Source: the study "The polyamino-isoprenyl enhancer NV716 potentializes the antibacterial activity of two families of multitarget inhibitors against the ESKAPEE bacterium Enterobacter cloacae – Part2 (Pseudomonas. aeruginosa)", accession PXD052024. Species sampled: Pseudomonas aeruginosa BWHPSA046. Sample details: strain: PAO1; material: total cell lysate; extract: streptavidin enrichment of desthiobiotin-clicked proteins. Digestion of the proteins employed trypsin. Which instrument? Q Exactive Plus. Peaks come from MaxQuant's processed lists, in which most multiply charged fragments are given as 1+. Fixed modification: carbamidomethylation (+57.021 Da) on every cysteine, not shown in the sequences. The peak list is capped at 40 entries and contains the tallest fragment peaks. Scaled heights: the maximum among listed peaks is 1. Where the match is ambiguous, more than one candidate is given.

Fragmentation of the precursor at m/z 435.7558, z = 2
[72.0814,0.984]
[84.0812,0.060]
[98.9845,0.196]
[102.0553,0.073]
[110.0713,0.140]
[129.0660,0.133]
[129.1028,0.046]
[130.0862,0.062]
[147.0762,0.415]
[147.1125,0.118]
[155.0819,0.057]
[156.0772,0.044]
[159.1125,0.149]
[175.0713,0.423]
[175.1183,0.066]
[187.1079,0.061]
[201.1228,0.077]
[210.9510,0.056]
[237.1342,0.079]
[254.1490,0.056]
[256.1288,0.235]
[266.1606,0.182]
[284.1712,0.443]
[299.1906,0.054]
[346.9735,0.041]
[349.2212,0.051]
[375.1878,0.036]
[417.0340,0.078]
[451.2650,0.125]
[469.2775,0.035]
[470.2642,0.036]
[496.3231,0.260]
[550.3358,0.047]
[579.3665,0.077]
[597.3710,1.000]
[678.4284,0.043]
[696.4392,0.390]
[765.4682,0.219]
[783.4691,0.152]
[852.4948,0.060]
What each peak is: y1 +K (147.11) | y2 +H (284.17) | y4 +LV (496.32) | y5 +T (597.37) | y5^2 (299.19) | y6 +V (696.44) | y7 +S (783.47) | b2 +SS (175.07) | b4 +VT (375.19) | y1-18 (129.10) | y1-17 (130.09) | y2-18 (266.16) | y5-18 (579.37) | y6-18 (678.43) | b3-18 (256.13) | b5-18 (470.26) | a2 (147.08) | internal-SV-28 (159.11) | internal-SV (187.11) | internal-VT (201.12) | internal-VH (237.13) | internal-TLVH (451.27) | Imm-V (72.08) | Imm-K-17 (84.08) | Imm-H (110.07)
Possible identities:
1. SSVTLVHK [firm]
Chemical formula: C38H67N11O12; Theoretical neutral mass: 869.4971 Da; Mass error: -0.0 ppm; Bond coverage: 6 of 7; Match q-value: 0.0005; Protein: Isocitrate dehydrogenase [NADP] (icd, Q02NB5); Order not fixed by the main ion series: L5-V6